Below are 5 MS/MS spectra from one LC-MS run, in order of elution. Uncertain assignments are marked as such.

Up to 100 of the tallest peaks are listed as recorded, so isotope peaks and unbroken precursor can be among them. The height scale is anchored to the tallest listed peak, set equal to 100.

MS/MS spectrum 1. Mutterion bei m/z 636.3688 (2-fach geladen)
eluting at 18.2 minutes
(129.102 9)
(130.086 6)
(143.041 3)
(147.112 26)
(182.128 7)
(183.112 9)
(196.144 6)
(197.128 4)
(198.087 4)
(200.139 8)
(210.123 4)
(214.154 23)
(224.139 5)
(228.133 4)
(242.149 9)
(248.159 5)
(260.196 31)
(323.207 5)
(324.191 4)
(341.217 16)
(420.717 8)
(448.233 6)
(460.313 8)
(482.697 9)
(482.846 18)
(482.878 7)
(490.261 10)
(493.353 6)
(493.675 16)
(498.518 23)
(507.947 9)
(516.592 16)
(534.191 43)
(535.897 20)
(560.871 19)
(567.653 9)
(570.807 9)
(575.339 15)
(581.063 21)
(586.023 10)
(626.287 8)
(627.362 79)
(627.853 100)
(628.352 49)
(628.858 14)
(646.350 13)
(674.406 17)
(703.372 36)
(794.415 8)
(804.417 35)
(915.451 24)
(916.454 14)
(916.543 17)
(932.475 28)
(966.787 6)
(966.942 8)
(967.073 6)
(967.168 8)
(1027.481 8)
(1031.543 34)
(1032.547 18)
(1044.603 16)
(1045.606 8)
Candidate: QVQNKVDTVIK (confidence 0.95)
Mods: none; Calculated mass: 1270.7245 Da; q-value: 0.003
Marked peaks:
mz,ion
627.853,precursor-NH3^2+
627.362,precursor-H2O^2+
628.352,precursor-NH3^2+ 13C
260.196,y2
147.112,y1
674.406,y6
916.543,y8
1044.603,y9
575.339,y5
628.858,precursor-NH3^2+ 13C2
129.102,y1-H2O
460.313,y4
200.139,a2
1045.606,y9 13C
794.415,b7-H2O
130.086,y1-NH3
448.233,b8-H2O^2+
228.133,b2
210.123,b2-H2O

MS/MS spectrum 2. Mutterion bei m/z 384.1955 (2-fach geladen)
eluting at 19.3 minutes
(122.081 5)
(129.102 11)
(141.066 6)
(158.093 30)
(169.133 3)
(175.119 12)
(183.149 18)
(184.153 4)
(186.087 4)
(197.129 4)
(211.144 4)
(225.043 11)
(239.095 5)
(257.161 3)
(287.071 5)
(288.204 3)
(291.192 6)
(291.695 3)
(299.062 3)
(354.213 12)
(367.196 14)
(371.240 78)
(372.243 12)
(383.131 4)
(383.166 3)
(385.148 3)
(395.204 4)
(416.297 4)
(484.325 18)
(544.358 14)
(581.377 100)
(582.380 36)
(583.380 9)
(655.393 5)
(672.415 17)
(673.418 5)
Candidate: no peptide assigned

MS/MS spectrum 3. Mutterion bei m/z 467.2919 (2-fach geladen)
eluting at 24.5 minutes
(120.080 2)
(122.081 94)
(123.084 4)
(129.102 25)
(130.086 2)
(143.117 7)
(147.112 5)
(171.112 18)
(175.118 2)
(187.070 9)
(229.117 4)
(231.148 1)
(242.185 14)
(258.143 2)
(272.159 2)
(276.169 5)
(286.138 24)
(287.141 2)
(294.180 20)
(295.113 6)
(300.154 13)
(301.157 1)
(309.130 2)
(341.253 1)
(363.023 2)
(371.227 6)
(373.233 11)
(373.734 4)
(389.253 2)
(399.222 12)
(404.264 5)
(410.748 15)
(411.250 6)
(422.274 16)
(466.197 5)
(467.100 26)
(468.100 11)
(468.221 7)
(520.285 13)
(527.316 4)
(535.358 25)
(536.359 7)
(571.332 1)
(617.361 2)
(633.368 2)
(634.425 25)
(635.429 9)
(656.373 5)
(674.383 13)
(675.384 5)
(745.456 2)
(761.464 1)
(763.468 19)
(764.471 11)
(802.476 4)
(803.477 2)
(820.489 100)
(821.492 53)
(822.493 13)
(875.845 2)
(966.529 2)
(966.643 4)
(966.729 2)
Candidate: IGEVLKFK (confidence 0.99)
Mods: none; Calculated mass: 932.5695 Da; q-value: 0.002
Marked peaks:
mz,ion
820.489,y7
821.492,y7 13C
634.425,y5
129.102,y1-H2O
535.358,y4
286.138,int. GEV
294.180,y2
763.468,y6
171.112,b2
422.274,y3
410.748,y7^2+
242.185,int. LK
822.493,y7 13C2
300.154,b3
399.222,b4
373.233,y6-H2O^2+
764.471,y6 13C
187.070,int. GE
635.429,y5 13C
536.359,y4 13C
143.117,a2
371.227,a4
411.250,y7^2+ 13C
147.112,y1
404.264,y3-H2O
276.169,y2-H2O
802.476,y7-H2O
229.117,int. EV
373.734,y6-H2O^2+ 13C
389.253,int. LKF
120.080,immonium F
745.456,y6-H2O
803.477,y7-H2O 13C
272.159,a3
287.141,int. GEV 13C
130.086,y1-NH3
341.253,int. VLK
301.157,b3 13C

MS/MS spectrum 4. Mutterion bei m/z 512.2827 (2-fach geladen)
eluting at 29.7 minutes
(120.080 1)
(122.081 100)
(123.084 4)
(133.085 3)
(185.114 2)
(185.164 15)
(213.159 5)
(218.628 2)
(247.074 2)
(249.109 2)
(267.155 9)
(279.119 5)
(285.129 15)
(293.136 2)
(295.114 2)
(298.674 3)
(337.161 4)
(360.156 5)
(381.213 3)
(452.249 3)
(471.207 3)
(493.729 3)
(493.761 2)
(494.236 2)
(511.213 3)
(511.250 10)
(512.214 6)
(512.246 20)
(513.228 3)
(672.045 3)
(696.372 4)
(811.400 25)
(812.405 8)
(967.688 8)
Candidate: VIDMIAFSK (confidence 0.70); something else (confidence 0.30)
Marked peaks:
mz,ion
811.400,y7
185.164,a2
812.405,y7 13C
213.159,b2
360.156,int. IDM
696.372,y6
452.249,y4
381.213,y3
120.080,immonium F

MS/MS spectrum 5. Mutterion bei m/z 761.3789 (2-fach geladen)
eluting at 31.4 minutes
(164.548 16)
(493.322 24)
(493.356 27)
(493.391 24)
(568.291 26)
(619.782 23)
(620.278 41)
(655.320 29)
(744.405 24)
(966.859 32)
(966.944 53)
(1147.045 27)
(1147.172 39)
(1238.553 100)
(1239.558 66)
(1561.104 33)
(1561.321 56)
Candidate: IAVPNDAWSMYVR (confidence 0.85); something else (confidence 0.15)
Mods: none; Calculated mass: 1520.7446 Da; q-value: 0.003
Marked peaks:
mz,ion
1238.553,y10
1239.558,y10 13C
655.320,y5
568.291,y4
619.782,y10^2+

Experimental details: The sample is from Spironucleus salmonicida. Experimental condition: extract: native anti-HA co-immunoprecipitation eluate. Protein digestion was performed with trypsin. Mass spectrometer: Orbitrap Fusion Lumos.